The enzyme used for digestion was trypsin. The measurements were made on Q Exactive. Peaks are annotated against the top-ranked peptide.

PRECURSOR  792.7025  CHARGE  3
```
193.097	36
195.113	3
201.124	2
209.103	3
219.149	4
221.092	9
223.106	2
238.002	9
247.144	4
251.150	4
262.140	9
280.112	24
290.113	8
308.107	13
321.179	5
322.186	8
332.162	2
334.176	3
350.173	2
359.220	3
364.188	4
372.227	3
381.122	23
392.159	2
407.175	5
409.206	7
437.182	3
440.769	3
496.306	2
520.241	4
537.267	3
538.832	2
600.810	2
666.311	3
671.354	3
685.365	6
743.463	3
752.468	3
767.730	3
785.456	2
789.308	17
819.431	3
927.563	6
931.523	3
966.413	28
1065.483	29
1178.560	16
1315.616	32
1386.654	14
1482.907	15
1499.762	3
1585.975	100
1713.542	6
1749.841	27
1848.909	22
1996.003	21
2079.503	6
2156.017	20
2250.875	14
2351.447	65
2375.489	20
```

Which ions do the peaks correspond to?
193.097 a2, 209.103 internal AH, 219.149 internal FV-CO, 221.092 b2, 247.144 internal FV, 251.150 internal HL, 262.140 y2, 280.112 internal C[Carbamidomethyl]F-CO, 308.107 internal C[Carbamidomethyl]F, 322.186 internal LAH, 332.162 internal VSY-H2O, 334.176 internal FVS, 350.173 internal VSY, 364.188 internal SYL, 381.122 b3, 407.175 internal C[Carbamidomethyl]FV, 409.206 y3, 520.241 y4-NH3, 537.267 y4, 666.311 y5, 966.413 y8, 1065.483 y9, 1178.560 y10, 1315.616 y11, 1386.654 y12, 1499.762 y13, 1749.841 y15, 1848.909 y16, 1996.003 y17, 2156.017 y18

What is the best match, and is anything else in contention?
GYC[Carbamidomethyl]FVSYLAHLVGDQEQFDK (almost certain)

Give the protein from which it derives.
Aminopeptidase B (Rnpep, O09175), residues 417 to 436.